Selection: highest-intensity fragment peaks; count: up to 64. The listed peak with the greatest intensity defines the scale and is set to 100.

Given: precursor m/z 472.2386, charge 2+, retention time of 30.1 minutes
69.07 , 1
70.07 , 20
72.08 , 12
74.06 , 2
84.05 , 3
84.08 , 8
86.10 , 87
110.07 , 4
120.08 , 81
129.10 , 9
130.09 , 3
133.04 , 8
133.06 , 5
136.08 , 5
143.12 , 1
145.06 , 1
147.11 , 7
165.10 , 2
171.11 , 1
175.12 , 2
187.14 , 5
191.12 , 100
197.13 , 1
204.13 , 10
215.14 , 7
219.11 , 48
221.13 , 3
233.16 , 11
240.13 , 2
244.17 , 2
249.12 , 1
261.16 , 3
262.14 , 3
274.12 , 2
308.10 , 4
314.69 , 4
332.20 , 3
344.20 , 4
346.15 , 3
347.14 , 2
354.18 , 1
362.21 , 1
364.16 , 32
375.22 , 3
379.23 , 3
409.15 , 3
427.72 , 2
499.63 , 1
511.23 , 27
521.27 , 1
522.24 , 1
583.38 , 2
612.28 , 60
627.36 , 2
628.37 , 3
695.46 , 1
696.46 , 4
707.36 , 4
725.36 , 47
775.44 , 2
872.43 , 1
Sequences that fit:
  AFITFC[Carbamidomethyl]GK 99%
PTMs: carbamidomethylation on C6; Chemical formula: C44H66N10O11S; Calculated mass: 942.4633 Da; Share of listed intensity explained: 86%; Bonds covered: 7 of 7; Protein match: Heterogeneous nuclear ribonucleoprotein R (HNRNPR, O43390); Residues: 209-216; Protein's organism: Homo sapiens
Interpreted peaks: 147.11 is y1 +K, 204.13 is y2 +G, 364.16 is y3 +C[Carbamidomethyl], 511.23 is y4 +F, 612.28 is y5 +T, 725.36 is y6 +I, 872.43 is y7 +F, 219.11 is b2 +AF, 332.20 is b3 +I, 129.10 is y1-H2O, 130.09 is y1-NH3, 346.15 is y3-H2O, 347.14 is y3-NH3, 707.36 is y6-H2O, 354.18 is y6-H2O(2+), 427.72 is y7-H2O(2+), 191.12 is a2, 187.14 is IT-CO internal, 197.13 is IT-H2O internal, 215.14 is IT internal, 221.13 is TF-CO internal, 233.16 is FI-CO internal, 249.12 is TF internal, 261.16 is FI internal, 308.10 is FC[Carbamidomethyl] internal, 344.20 is FIT-H2O internal, 362.21 is FIT internal, 409.15 is TFC[Carbamidomethyl] internal, 522.24 is ITFC[Carbamidomethyl] internal, 74.06 is immonium T, 84.08 is immonium K-NH3, 86.10 is immonium L/I, 120.08 is immonium F, 133.04 is immonium C(cam)

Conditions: organism=Homo sapiens. Conditions of this sample: run type: fraction series; strain: MHCC97H; material: cells; health: hepatocellular carcinoma; method: Q Exactive, data-dependent LC-MS/MS; fraction: fraction 14. The technique used to fragment the peptides was HCD.